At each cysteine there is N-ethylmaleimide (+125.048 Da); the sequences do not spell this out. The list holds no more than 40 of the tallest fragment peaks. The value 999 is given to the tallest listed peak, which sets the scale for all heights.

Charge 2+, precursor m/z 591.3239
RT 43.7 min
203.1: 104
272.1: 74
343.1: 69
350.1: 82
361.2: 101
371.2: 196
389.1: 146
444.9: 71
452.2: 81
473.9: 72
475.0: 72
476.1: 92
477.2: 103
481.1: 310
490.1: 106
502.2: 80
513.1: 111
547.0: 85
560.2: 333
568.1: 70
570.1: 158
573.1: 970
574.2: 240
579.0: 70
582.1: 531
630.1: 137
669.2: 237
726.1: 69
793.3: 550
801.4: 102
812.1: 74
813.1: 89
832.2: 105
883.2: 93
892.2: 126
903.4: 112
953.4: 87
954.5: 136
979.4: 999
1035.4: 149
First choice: TTSVYQIIEK [confident, 99%]
Mods: none
Formula: C53H88N12O18
Calculated monoisotopic mass: 1180.6340 Da
Bonds covered: 4 of 9
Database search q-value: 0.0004
Observed mass: 1180.633 Da
Labelled peaks: 502.2 y4; 793.3 y6; 979.4 y8; 490.1 y8(2+); 203.1 b2; 1035.4 b9; 272.1 b3-18; 361.2 a4; 371.2 y3-18 or b4-18; 389.1 b4 or y3; 582.1 prec-18(2+)

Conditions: Proteolysis was carried out with trypsin. Spectra were recorded on Orbitrap Fusion Lumos using CID fragmentation. Low-resolution MS/MS; allow 0.5 m/z on fragment masses.